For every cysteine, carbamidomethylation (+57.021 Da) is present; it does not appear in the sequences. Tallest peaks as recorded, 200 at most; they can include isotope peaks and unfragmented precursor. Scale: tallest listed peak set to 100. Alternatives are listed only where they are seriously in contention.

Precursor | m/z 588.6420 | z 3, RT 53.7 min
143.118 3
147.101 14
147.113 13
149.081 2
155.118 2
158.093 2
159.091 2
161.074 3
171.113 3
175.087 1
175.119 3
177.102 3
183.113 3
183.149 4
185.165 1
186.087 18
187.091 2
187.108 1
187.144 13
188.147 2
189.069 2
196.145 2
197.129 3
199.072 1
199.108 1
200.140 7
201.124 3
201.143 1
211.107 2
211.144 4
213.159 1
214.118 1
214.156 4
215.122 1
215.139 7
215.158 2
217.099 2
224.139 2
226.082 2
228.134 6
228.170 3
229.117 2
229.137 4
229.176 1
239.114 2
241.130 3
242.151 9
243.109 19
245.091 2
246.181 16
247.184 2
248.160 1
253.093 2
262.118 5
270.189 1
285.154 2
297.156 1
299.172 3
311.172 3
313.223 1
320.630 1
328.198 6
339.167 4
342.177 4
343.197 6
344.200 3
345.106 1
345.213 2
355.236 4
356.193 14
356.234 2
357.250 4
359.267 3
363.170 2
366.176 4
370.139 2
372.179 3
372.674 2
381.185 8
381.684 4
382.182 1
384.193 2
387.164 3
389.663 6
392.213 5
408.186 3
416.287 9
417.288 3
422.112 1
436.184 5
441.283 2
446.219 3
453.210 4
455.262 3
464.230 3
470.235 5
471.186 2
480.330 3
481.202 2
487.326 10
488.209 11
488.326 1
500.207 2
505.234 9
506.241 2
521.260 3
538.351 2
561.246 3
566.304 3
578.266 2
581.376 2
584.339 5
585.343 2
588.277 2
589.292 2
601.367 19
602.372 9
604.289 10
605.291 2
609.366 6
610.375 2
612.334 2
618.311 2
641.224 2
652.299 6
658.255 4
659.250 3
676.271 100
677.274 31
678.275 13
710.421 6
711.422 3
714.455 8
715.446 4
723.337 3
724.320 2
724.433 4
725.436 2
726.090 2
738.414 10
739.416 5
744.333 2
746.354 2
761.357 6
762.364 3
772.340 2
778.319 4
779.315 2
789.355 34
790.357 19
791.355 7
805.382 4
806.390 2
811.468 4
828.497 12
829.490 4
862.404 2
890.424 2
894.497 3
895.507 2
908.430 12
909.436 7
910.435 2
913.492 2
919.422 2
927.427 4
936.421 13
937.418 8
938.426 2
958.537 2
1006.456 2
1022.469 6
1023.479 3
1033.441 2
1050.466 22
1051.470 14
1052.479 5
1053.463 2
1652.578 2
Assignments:
| m/z | ion |
|---|---|
| 147.113 | y(1)+ |
| 738.414 | b(6)+ |
| 505.234 | y(10)-NH3++ |
| 609.366 | b(5)+ |
| 710.421 | a(6)+ |
| 652.299 | y(6)+ |
| 392.213 | y(4)+ |
| 739.416 | b(6)+ iso1 |
| 927.427 | y(9)+ |
| 480.330 | b(4)+ |
| 894.497 | b(8)+ |
| 723.337 | y(7)+ |
| 521.260 | y(5)+ |
| 711.422 | a(6)+ iso1 |
| 175.119 | b(3)-H2O++ |
| 581.376 | a(5)+ |
| 578.266 | y(11)++ |
| 895.507 | b(8)+ iso1 |
| 270.189 | b(2)+ |
| 248.160 | y(2)+ |
Assignment: RLPLEEVGFAMEGSTK
ID confidence: very likely, 90%
Error: +6.7 ppm
Explained intensity: 10%
Taxon: Madurella mycetomatis
Neutral mass: 1762.904 Da
Stretches of unproven order: R1-L2, P3-L4, G13-S14

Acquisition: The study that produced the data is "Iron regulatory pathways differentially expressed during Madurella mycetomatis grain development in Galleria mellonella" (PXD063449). Sample organism: Madurella mycetomatis. Recorded for this sample: strain: MM55; material: mycelia; treatment: iron limitation; time: 7 days; medium: iron-deplete yeast nitrogen base with glucose and glutamine, pH 6.5; extract: SDS lysate, FASP tryptic digest. Digestion enzyme: trypsin. Instrument = Q Exactive; fragmentation = HCD.